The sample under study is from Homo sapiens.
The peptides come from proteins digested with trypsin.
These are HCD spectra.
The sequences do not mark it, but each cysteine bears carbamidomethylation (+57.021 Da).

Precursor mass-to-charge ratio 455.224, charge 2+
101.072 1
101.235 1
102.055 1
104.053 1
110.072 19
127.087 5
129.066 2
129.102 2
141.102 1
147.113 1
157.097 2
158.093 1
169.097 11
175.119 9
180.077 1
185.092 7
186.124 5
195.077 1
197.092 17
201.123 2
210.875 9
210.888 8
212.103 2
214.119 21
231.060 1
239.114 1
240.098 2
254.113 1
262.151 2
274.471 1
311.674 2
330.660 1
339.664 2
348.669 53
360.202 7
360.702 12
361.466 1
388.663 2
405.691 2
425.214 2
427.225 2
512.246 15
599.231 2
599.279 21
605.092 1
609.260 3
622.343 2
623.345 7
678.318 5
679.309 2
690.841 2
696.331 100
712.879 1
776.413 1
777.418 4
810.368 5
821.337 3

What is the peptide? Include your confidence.
  VNPSSYSR (99%)

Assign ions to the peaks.
175.12 [y1], 262.15 [y2], 425.21 [y3], 512.25 [y4], 599.28 [y5], 696.33 [y6], 348.67 [y6++], 810.37 [y7], 405.69 [y7++], 214.12 [b2], 158.09 [y1-NH3], 678.32 [y6-H2O], 679.31 [y6-NH3], 339.66 [y6-H2O++], 197.09 [b2-NH3], 186.12 [a2], 157.10 [int(PS-CO)], 185.09 [int(PS)], 212.10 [int(NP)]

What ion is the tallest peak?
m/z 696.331 is due to y6, that is, the last 6 residues (PSSYSR), charge 1+.

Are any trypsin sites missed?
No, none.

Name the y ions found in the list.
y1, y2, y3, y4, y5, y6 and y7.